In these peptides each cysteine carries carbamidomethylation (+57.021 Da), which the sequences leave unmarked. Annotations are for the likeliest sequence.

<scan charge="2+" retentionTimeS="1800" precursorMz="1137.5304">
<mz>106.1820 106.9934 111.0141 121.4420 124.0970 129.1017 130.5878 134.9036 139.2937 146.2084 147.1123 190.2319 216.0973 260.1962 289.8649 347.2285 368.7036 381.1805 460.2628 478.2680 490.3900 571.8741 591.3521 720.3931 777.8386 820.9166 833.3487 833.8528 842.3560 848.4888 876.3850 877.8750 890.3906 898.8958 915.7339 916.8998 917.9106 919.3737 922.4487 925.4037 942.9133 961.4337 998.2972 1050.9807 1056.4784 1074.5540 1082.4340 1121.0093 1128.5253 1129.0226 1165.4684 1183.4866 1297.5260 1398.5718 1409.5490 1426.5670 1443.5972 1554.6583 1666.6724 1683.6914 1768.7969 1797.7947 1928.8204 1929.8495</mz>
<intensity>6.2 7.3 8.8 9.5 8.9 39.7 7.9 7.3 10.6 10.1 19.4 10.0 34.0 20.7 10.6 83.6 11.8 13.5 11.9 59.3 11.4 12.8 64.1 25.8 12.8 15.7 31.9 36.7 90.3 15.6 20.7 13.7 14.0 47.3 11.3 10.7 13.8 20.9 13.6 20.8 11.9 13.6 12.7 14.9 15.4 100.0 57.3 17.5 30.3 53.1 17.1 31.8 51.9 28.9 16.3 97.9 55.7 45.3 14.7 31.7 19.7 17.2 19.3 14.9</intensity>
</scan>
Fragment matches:
* 147.1123 = y1+
* 260.1962 = y2+
* 347.2285 = y3+
* 478.2680 = y4+
* 591.3521 = y5+
* 720.3931 = y6+
* 848.4888 = y7+
* 820.9166 = y13++
* 216.0973 = b2+
* 919.3737 = b8+
* 1082.4340 = b9+
* 1183.4866 = b10+
* 1297.5260 = b11+
* 1426.5670 = b12+
* 1554.6583 = b13+
* 777.8386 = b13++
* 1683.6914 = b14+
* 842.3560 = b14++
* 898.8958 = b15++
* 129.1017 = y1-H2O+
* 1074.5540 = y9-NH3+
* 1165.4684 = b10-H2O+
* 1409.5490 = b12-NH3+
* 1666.6724 = b14-NH3+
* 833.3487 = b14-H2O++
* 890.3906 = b15-NH3++
* 1398.5718 = a12+
* 1128.5253 = precursor-H2O++
* 1129.0226 = precursor-NH3++
* 833.8528 = b14-H2O++ 13C
What it could be: {"TNSESDREYTNEKELMSLK": "very strong, 99%"}
PTMs: none; Chemical formula: C93H152N26O38S; Calculated mass: 2273.0482 Da; Mass error: -0.8 ppm; Bond coverage: 13 of 18; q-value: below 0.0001; Order taken from the database: T1-N2, S3-D6, R7-E8

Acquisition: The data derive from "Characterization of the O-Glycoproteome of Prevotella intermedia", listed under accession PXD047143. The sample was sourced from Prevotella intermedia ATCC 25611 = DSM 20706. Protein cleavage by trypsin. The mass spectrometer used for acquisition was Orbitrap Fusion Lumos.